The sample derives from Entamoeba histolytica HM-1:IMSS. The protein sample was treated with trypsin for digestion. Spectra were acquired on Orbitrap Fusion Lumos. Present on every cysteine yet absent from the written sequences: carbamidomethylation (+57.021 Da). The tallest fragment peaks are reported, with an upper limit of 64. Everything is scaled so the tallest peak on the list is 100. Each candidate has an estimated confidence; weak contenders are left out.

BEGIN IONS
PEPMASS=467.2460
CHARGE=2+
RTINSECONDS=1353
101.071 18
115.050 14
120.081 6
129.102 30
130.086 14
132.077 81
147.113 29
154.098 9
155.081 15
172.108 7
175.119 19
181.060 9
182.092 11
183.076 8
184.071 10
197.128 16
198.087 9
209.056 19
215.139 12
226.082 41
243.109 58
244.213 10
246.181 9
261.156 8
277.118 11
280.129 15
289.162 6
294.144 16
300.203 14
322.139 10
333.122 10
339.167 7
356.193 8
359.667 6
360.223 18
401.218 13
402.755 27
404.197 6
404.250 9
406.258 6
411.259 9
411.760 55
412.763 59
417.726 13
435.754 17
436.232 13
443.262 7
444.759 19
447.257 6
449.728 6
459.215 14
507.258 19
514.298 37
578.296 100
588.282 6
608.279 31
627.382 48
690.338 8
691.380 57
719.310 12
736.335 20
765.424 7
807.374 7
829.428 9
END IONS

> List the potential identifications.
NQIAM[Oxidation]NVK (0.99)

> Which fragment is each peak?
mz,ion
101.071,imm Q
129.102,y1-H2O
130.086,y1-NH3
147.113,y1
226.082,b2-NH3
243.109,b2
246.181,y2
333.122,int(AM[Oxidation]N)
339.167,b3-NH3
356.193,b3
360.223,y3
443.262,y4-CH4SO
507.258,y4
514.298,y5-CH4SO
578.296,y5
627.382,y6-CH4SO
691.380,y6
Further peaks fit a co-eluting peptide: QAQGDFNR (2+), giving y1 175.119, y2 289.162, y3 436.232, y5 608.279, y6 736.335, y7 807.374